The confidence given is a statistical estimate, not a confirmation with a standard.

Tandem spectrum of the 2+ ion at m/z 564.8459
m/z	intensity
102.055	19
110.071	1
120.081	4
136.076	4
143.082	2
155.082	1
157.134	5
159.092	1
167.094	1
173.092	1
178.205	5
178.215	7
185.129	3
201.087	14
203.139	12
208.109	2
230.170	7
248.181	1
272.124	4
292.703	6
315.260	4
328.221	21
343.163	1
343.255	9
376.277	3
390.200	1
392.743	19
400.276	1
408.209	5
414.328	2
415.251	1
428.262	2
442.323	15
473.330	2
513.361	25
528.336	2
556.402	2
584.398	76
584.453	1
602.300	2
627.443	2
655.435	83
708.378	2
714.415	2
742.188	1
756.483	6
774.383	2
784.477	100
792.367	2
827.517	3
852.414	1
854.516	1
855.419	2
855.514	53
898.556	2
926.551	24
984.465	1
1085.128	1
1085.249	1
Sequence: (tmt)-LVAAAQ(deam)AALA
Assignment confidence: near certain, 99%
Calculated monoisotopic mass: 1127.6753 Da
Matched intensity: 77%
Bonds covered: 8 of 9
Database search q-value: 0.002
From protein: Albumin (ALB, P49064)
Location: 599-608
Species: Felis catus
Precursor neutral mass: 1127.677 Da
Order taken from the database: L9-A10
Ion assignments: {"784.477": "b6", "655.435": "b5", "584.398": "b4", "855.514": "b7", "513.361": "b3", "926.551": "b8", "442.323": "b2", "201.087": "int AQ(deam)", "203.139": "y2", "343.255": "b1", "230.170": "whole tag", "756.483": "a6", "272.124": "int AAQ(deam)", "315.260": "a1", "185.129": "y2-H2O", "827.517": "a7", "556.402": "a4", "414.328": "a2", "627.443": "a5", "898.556": "a8", "143.082": "int AA", "343.163": "int AAAQ(deam)", "173.092": "int AQ(deam)-CO"}

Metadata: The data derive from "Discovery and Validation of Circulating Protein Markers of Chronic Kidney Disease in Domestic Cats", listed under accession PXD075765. Sample organism: Felis catus. Digestion of the proteins employed trypsin. Tandem mass spectra were obtained on Orbitrap Fusion Lumos.